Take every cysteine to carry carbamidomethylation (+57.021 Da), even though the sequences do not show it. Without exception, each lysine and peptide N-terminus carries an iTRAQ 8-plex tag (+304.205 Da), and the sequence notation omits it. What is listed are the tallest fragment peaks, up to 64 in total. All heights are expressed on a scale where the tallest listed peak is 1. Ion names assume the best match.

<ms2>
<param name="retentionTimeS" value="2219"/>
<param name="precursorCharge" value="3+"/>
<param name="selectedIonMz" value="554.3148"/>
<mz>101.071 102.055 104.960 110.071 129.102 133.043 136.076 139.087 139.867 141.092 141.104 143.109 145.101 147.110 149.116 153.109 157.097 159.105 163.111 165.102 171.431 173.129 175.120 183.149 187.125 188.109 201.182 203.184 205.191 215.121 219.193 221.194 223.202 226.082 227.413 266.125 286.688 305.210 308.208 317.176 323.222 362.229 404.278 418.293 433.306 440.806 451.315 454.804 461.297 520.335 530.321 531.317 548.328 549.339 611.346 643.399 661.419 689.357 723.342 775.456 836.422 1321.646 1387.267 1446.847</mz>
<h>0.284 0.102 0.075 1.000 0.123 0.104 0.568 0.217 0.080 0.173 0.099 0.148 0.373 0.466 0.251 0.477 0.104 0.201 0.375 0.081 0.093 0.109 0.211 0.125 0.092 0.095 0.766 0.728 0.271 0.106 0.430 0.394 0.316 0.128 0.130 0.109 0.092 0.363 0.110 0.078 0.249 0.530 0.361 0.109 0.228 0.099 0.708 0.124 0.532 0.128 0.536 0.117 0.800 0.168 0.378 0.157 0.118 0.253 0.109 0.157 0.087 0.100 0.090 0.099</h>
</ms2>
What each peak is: y1 (451.32), y2 (611.35), b1 (362.23), b2 (461.30), b3 (548.33), b4 (661.42), b5 (775.46), b3-18 (530.32), b4-18 (643.40), a2 (433.31), a3 (520.34), immonium Q (101.07), immonium C(cam) (133.04), cleaved tag (305.21)
Proposed peptide: GVSINQFCK
P(correct): 99%
Modified residues: only the fixed ones
Molecular formula: C59[13C]14H121N19[15N]2O20S
Monoisotopic mass: 1659.9228 Da
Explained intensity: 31%
Cleavages seen: 7 of 8
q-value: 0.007
Neutral mass: 1659.923 Da

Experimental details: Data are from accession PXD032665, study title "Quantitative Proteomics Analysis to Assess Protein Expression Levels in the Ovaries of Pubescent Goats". Sample species: Capra hircus. Recorded for this sample: strain: Anhui white goat; material: ovary; itraq mix: prepubertal and pubertal ovaries. Protease: trypsin. Source instrument: Q Exactive HF.